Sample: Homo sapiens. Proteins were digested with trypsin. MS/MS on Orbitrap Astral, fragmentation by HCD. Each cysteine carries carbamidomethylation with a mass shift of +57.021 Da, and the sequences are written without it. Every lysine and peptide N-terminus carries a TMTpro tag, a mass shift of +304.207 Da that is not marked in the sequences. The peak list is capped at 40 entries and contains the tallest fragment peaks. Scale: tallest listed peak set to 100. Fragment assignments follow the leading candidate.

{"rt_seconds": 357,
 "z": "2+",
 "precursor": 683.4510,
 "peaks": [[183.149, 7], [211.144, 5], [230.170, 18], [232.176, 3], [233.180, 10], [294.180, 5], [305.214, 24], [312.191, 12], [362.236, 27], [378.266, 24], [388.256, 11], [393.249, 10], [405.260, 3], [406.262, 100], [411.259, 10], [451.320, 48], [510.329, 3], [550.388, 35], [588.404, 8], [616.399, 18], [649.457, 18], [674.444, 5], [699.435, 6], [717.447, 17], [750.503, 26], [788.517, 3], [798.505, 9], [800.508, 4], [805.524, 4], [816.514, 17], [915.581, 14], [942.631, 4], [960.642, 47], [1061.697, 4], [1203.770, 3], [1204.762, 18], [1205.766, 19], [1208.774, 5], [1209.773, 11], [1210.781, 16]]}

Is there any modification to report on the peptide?
Nope.

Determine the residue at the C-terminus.
K (lysine).

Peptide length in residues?
7 residues.

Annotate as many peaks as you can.
451.320 -> y(1), 550.388 -> y(2), 649.457 -> y(3), 750.503 -> y(4), 960.642 -> y(6), 406.262 -> b(1), 616.399 -> b(3), 717.447 -> b(4), 816.514 -> b(5), 915.581 -> b(6), 942.631 -> y(6)-H2O, 699.435 -> b(4)-H2O, 798.505 -> b(5)-H2O, 378.266 -> a(1), 588.404 -> a(3), 788.517 -> a(5), 674.444 -> precursor-H2O^2+, 183.149 -> internal-PI-CO, 211.144 -> internal-PI, 294.180 -> internal-PIT-H2O, 312.191 -> internal-PIT, 411.259 -> internal-PITV, 510.329 -> internal-PITVV, 305.214 -> intact tag

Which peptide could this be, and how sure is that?
TPITVVK
Reliability: high

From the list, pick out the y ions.
y1, y2, y3, y4 and y6.

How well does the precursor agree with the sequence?
The calculated m/z comes out at 683.4517, for an error of -1.0 ppm.

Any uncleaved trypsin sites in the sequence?
Missed sites: 0.